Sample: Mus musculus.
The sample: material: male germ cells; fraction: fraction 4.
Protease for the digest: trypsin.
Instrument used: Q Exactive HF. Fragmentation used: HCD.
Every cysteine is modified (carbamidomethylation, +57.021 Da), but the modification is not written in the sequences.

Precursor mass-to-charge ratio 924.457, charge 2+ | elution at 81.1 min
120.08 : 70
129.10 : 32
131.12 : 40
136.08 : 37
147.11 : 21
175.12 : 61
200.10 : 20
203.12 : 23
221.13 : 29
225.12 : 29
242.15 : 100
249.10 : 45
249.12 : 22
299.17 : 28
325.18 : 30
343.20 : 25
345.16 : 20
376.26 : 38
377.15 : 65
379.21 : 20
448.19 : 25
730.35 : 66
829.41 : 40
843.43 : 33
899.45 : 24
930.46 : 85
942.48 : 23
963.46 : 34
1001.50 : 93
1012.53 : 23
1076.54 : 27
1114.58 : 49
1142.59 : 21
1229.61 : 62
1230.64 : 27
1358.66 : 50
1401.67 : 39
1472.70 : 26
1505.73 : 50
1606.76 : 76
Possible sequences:
- LQTFEDLASISTYGFR: almost certain
Bonds covered: 11 of 15 | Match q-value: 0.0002 | Organism: Mus musculus | Precursor neutral mass: 1846.899 Da
Peaks accounted for: y1 (175.12), y3 (379.21), y6 (730.35), y7 (843.43), y8 (930.46), y9 (1001.50), y10 (1114.58), y11 (1229.61), y12 (1358.66), y13 (1505.73), y14 (1606.76), b2 (242.15), b3 (343.20), b2-17 (225.12), b3-18 (325.18), b7-18 (829.41), TF-28 internal (221.13), TF internal (249.12), Imm-F (120.08), Imm-Y (136.08)